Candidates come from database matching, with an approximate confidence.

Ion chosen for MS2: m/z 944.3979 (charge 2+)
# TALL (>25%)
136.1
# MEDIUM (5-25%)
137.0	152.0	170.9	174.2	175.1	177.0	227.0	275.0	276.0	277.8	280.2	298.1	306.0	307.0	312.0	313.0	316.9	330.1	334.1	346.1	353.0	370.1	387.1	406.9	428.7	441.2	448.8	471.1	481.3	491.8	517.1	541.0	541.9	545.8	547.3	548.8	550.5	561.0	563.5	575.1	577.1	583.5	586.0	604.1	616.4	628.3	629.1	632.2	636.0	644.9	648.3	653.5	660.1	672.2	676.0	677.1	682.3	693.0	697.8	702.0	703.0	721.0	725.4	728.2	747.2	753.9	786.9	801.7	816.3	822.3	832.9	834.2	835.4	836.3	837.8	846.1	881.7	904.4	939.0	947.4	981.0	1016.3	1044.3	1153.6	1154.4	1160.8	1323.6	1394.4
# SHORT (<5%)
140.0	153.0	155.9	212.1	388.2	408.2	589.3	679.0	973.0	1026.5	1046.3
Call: T[Phospho]PVASTHS[Phospho]ISSATTPDR [65%]; TPVAS[Phospho]THS[Phospho]ISSATTPDR [20%]; TPVAST[Phospho]HS[Phospho]ISSATTPDR [10%]
Protein's organism: Mus musculus
Fragment matches, taking the likeliest candidate: 175.1 (y1), 280.2 (b3-H3PO4), 370.1 (y3-NH3), 387.1 (y3), 388.2 (y3 isotope), 589.3 (y5), 660.1 (y6), 677.1 (y12++), 747.2 (y7), 816.3 (y8-H2O), 834.2 (y8), 835.4 (y8 isotope), 947.4 (y9), 1016.3 (y10-H3PO4), 1153.6 (y11-H3PO4), 1154.4 (y11-H3PO4 isotope)

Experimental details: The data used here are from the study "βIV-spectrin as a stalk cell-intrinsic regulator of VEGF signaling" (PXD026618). In terms of species, the sample is from Mus musculus. The sample: material: endothelial cells; extract: phosphopeptide enrichment, TiO2. Note that the instrument was Orbitrap Fusion Lumos. Fragment tolerance: 0.5 m/z.